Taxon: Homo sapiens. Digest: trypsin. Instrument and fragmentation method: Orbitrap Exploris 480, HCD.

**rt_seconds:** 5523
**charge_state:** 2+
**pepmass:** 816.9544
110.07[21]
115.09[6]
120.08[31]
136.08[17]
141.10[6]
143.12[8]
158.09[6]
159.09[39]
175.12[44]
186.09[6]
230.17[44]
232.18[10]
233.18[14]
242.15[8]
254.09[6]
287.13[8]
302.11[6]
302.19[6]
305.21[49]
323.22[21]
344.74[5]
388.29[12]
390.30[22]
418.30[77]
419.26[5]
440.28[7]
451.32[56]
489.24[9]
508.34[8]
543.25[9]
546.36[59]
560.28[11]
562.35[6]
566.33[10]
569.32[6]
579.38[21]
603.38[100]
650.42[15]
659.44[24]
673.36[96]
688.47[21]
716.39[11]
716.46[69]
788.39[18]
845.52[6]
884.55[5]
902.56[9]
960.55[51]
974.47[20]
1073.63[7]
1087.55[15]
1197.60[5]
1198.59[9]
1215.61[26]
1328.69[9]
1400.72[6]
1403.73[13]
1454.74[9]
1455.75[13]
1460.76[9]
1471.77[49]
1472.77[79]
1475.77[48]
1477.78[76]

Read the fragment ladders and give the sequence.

The neutral mass calculated from the precursor m/z 816.9544 and charge 2+ is 1631.894 Da.

y ions read from the C-terminal end; the starting point is water plus a proton (19.018):
y1 175.12: +156.10 = R
y 489.24: +314.12 = perhaps Q + W (order unknown)
y 560.28: +71.04 = A
y 673.36: +113.08 = L/I
y 788.39: +115.03 = D
y 974.47: +186.08 = W
y 1087.55: +113.08 = L/I
y 1215.61: +128.06 = Q
Gap from the last y ion to MH+: 417.29 = L/I with the terminal +304.21

b ions read from the N-terminal end; the starting point is a proton (1.007):
b1 418.30: +417.29 = L/I with the terminal +304.21
b2 546.36: +128.06 = Q
b3 659.44: +113.08 = L/I
b4 845.52: +186.08 = W
b5 960.55: +115.03 = D
b6 1073.63: +113.08 = L/I

Together the steps give [TMTpro]-LQLWDLA<gap 314.12>R, with each open stretch written as its mass. Any L could be I.

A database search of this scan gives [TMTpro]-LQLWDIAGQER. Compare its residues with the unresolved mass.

- GQE: calculated 314.123, observed 314.12
Whole peptide: calculated 1631.896 Da, measured 1631.894.

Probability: 99%
Peak labels:
  175.12 y1 +R
  489.24 y4 +GQE
  560.28 y5 +A
  673.36 y6 +I
  788.39 y7 +D
  974.47 y8 +W
  1087.55 y9 +L
  1215.61 y10 +Q
  418.30 b1 +[TMTpro]-L
  546.36 b2 +Q
  659.44 b3 +L
  845.52 b4 +W
  960.55 b5 +D
  1073.63 b6 +I
  158.09 y1-NH3
  287.13 y2-NH3
  543.25 y5-NH3
  1197.60 y10-H2O
  1198.59 y10-NH3
  390.30 a1
  242.15 IAG internal
  159.09 imm(W)
  305.21 whole tag